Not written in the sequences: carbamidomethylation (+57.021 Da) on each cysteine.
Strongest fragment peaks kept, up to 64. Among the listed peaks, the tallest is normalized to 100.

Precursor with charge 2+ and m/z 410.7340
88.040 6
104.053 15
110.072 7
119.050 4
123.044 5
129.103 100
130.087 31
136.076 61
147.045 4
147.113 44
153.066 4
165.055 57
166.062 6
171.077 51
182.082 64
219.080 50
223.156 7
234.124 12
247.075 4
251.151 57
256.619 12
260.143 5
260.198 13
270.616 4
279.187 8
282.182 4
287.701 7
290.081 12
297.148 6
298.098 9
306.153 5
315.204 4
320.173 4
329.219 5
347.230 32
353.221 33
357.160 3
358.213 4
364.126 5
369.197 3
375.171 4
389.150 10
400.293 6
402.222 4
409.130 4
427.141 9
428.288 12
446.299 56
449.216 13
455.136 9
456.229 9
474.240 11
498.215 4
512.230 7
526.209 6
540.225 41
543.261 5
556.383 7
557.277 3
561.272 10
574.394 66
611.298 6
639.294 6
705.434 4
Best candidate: DMKVSLK (99%)
PTMs: none
Matched intensity: 51%
Backbone bonds with an ion: 6 of 6
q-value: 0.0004
Neutral mass: 819.453 Da
Cleavage: one end was not made by the enzyme
Labelled peaks: y1 at 147.11, y2 at 260.20, y3 at 347.23, y4 at 446.30, y5 at 574.39, y5^2 at 287.70, y6 at 705.43, y6^2 at 353.22, b2 at 247.08, b3 at 375.17, b4 at 474.24, b5 at 561.27, y1-18 at 129.10, y1-17 at 130.09, y3-18 at 329.22, y4-18 at 428.29, y5-18 at 556.38, y5-17^2 at 279.19, b3-18 at 357.16, b4-18 at 456.23, b5-18 at 543.26, a1 at 88.04, a2 at 219.08, precursor-17^2 at 402.22, int. MK at 260.14, int. KVS at 315.20, M immonium at 104.05

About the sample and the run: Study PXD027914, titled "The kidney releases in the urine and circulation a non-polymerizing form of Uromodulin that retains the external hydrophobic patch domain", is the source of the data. The specimen is from Homo sapiens. The sample: method: Orbitrap Fusion Lumos, chymotrypsin digest, EThcD. Proteins were cut into peptides with chymotrypsin. Which fragmentation method? HCD.